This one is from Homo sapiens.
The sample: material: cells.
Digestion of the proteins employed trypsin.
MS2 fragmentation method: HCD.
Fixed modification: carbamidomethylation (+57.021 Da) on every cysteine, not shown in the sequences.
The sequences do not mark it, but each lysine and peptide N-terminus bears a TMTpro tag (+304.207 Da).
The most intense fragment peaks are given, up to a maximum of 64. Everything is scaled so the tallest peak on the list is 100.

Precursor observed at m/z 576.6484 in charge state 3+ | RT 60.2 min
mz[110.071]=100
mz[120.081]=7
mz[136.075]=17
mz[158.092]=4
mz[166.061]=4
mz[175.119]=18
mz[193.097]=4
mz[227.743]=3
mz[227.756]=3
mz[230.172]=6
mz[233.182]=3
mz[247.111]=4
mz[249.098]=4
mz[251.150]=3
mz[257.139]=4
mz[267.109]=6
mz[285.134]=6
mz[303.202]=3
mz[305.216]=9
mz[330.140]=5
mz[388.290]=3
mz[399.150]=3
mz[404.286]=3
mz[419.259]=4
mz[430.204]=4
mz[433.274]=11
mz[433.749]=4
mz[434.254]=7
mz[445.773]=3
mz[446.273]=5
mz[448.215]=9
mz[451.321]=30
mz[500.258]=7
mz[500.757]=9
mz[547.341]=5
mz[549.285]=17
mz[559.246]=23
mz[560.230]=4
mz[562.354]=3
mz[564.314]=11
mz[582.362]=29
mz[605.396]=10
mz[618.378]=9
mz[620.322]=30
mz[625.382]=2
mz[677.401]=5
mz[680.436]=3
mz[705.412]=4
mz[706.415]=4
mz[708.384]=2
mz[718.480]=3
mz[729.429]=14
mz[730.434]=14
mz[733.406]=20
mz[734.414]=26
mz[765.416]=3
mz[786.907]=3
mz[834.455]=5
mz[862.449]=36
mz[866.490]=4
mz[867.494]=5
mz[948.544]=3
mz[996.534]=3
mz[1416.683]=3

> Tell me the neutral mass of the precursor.
Taking the proton mass 1.00728 off the m/z and then multiplying by 3 gives 1726.923 Da.

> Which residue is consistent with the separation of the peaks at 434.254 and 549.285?
It works out to 115.031, which fits aspartate (D) (residue mass 115.027).

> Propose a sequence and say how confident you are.
EDAIEHFMK - 0.99

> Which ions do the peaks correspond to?
451.321: y(1)
582.362: y(2)
729.429: y(3)
866.490: y(4)
433.749: y(4)^2
434.254: b(1)
549.285: b(2)
620.322: b(3)
733.406: b(4)
862.449: b(5)
500.258: b(6)^2
705.412: a(4)
834.455: a(5)
249.098: int EH-H2O
257.139: int HF-CO
267.109: int EH
285.134: int HF
110.071: immonium H
120.081: immonium F
305.216: intact tag

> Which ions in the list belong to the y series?
y1, y2, y3 and y4.

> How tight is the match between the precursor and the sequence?
With a calculated m/z of 576.6476, the error comes to +1.4 ppm.